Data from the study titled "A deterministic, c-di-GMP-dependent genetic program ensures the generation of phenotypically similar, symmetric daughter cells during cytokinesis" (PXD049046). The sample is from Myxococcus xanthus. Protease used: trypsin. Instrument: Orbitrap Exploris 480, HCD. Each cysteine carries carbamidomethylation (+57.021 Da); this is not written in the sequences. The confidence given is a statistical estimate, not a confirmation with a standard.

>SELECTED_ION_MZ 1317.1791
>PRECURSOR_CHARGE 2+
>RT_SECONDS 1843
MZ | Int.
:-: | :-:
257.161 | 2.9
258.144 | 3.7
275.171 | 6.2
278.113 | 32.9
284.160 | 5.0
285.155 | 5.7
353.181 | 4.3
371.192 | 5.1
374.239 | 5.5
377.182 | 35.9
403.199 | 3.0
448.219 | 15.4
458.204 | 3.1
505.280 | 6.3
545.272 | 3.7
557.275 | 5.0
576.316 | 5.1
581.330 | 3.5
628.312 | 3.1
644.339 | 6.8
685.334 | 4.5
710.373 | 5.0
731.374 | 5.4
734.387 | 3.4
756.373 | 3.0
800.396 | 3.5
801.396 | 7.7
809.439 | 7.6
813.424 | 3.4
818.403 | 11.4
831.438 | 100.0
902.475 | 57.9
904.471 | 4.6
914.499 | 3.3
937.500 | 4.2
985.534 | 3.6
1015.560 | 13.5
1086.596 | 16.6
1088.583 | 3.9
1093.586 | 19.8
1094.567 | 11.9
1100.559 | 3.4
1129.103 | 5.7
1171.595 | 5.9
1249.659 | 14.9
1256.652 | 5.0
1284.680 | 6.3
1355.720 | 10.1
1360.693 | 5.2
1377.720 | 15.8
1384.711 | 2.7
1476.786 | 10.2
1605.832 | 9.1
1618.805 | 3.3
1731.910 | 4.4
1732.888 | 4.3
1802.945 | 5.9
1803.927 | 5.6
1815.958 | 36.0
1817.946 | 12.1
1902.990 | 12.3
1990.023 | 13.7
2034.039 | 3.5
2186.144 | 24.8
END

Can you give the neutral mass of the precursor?
It is 2632.344 Da, since (m/z − 1.00728) × 2 gives that value.

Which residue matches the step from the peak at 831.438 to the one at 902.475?
Subtraction gives 71.037, which matches the residue mass of alanine (A) (71.037).

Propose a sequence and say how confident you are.
YNVAPVSSPIEVQYAIAPGTAMVQK
ID confidence: 99%

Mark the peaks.
831.44: y8, 902.48: y9, 1815.96: y17, 377.18: b3, 278.11: b2, 2186.14: y21, 1093.59: y21 2+, 1086.60: y11, 1377.72: y13, 448.22: b4, 1249.66: y12, 1990.02: y19, 1015.56: y10, 1902.99: y18, 818.40: b8, 1476.79: y14, 1605.83: y15, 644.34: b6, 505.28: y4, 275.17: y2, 1802.95: b17, 285.16: int NVA, 1129.10: y22 2+, 374.24: y3, 731.37: b7, 1360.69: y13-NH3, 371.19: int PVSS, 576.32: y5, 557.28: int PGTAMV, 284.16: int PVS, 1256.65: b12, 258.14: y2-NH3, 545.27: b5, 800.40: b8-H2O, 581.33: int PVSSPI, 813.42: y8-H2O, 734.39: y7, 1618.81: b15, 458.20: int PGTAM, 403.20: int TAMV, 257.16: y2-H2O, 1384.71: b13

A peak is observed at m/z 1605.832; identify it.
Ion y15 is the peak at m/z 1605.832: the last 15 residues (EVQYAIAPGTAMVQK), charge 1+.